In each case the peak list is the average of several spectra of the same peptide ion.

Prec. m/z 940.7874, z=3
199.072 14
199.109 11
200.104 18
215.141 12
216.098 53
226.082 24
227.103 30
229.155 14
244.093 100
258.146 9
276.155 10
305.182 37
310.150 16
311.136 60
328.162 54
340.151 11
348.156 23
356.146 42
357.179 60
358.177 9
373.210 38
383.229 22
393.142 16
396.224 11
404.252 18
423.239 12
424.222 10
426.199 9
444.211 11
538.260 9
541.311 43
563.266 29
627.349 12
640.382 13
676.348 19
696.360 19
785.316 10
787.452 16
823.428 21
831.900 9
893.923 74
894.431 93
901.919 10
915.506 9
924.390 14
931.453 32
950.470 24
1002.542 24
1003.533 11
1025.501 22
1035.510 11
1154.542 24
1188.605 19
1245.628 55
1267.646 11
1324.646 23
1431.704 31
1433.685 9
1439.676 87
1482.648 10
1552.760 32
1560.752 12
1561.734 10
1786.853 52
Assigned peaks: {"b2": 244.093, "y16^2+i": 894.431, "y16^2": 893.923, "b3": 357.179, "y12": 1245.628, "a2": 216.098, "y16": 1786.853, "y5": 541.311, "internal PEE": 356.146, "y3": 305.182, "y13": 1431.704, "internal PE": 227.103, "y17^2": 950.470, "y9": 1002.542, "b2-H2O": 226.082, "y11": 1188.605, "y4": 404.252, "y7": 787.452, "y6": 640.382, "internal VHVS": 423.239, "y14": 1560.752, "internal PE-CO": 199.109, "y9+i": 1003.533, "b3-NH3": 340.151, "b4": 444.211, "y14+i": 1561.734, "b4-H2O": 426.199, "internal VSA": 258.146, "y8": 915.506, "b3+i": 358.177}
Assignment: NELSQY[+15.9949]GILPEEWGGESQFVHVSAK
Chance of being right: 0.99
Modified residues: oxidation on Y6
Calculated monoisotopic mass: 2819.3402 Da
Matched intensity: 56%

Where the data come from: Organism of origin: Escherichia coli. Fragmentation | HCD.